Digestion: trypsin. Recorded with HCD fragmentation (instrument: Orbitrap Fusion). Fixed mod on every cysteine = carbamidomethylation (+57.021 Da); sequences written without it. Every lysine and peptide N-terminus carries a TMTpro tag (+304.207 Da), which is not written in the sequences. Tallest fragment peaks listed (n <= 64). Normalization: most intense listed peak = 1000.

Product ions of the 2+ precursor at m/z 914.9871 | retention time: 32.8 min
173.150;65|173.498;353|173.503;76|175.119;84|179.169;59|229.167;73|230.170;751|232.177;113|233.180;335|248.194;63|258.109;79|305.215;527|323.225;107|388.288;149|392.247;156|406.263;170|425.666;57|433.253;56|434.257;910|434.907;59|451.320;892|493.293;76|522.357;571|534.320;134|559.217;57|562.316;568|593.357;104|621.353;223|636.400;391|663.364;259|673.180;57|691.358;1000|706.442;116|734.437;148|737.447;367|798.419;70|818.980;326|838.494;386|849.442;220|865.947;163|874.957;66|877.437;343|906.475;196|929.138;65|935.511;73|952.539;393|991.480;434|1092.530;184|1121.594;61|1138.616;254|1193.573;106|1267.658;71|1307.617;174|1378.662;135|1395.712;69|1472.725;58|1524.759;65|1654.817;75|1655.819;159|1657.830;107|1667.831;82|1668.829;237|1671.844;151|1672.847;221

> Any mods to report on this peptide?
No.

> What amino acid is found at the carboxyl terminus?
The residue is lysine (K).

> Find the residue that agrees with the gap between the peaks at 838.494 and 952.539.
The two peaks differ by 114.045; this matches asparagine (N), residue mass 114.043.

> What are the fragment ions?
451.320 = y1+ +K | 522.357 = y2+ +A | 636.400 = y3+ +N | 737.447 = y4+ +T | 838.494 = y5+ +T | 952.539 = y6+ +N | 1138.616 = y7+ +W | 1267.658 = y8+ +E | 1395.712 = y9+ +Q | 434.257 = b1+ +E | 562.316 = b2+ +Q | 691.358 = b3+ +E | 877.437 = b4+ +W | 991.480 = b5+ +N | 1092.530 = b6+ +T | 1193.573 = b7+ +T | 1307.617 = b8+ +N | 1378.662 = b9+ +A | 935.511 = y6-NH3+ | 1121.594 = y7-NH3+ | 406.263 = a1+ | 534.320 = a2+ | 663.364 = a3+ | 849.442 = a4+ | 906.475 = parent-NH3++ | 258.109 = internal-QE | 305.215 = cleaved tag

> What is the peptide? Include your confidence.
1) EQEWNTTNAK	firm

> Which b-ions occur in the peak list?
b1, b2, b3, b4, b5, b6, b7, b8 and b9.

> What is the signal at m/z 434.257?
The peak at m/z 434.257 is the ion b1+, which here means the first residue (E), charge 1+.

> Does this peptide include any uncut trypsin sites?
None.